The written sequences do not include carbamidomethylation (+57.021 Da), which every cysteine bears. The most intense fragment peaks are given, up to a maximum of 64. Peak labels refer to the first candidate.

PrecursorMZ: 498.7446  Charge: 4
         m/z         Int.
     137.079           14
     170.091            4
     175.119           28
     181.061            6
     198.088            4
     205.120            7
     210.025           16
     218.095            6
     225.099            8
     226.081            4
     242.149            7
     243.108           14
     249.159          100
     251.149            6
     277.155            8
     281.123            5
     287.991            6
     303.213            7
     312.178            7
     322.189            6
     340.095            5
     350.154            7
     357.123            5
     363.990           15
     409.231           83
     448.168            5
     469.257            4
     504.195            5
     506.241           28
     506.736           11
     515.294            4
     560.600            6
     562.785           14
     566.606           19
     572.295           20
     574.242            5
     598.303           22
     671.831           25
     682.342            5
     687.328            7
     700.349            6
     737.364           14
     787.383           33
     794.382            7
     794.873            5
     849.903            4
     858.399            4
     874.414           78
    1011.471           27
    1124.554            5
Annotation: 137.079 (y3 3+), 175.119 (y1), 205.120 (y3 2+), 225.099 (internal HS), 242.149 (internal LQ), 243.108 (internal QN), 249.159 (a2), 251.149 (internal LH), 277.155 (b2), 312.178 (y2), 322.189 (internal ALH), 350.154 (internal MFA), 409.231 (y3), 469.257 (internal FALH), 506.241 (y8 2+), 562.785 (y9 2+), 572.295 (y4), 598.303 (y10 2+), 671.831 (y11 2+), 700.349 (y5), 737.364 (y12 2+), 787.383 (y6), 794.382 (y13 2+), 849.903 (y14-NH3 2+), 858.399 (y14 2+), 874.414 (y7), 1011.471 (y8), 1124.554 (y9)
Suggested sequence: YLQNMFALHSSQYPHR
Confidence: 99%
Other candidates: none
Molecular formula: C90H130N26O24S
Calculated monoisotopic mass: 1990.9472 Da
Mass error: +1.0 ppm
Share of listed intensity explained: 79%
Taxon: Drosophila melanogaster
Precursor neutral mass: 1990.949 Da

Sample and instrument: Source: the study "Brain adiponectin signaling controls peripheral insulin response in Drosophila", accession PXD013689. The sample is from Drosophila melanogaster. Conditions of this sample: material: whole larvae lysate; extract: anti-Myc immunoprecipitation. Peptides were generated by digestion with trypsin. These spectra were measured on Q Exactive.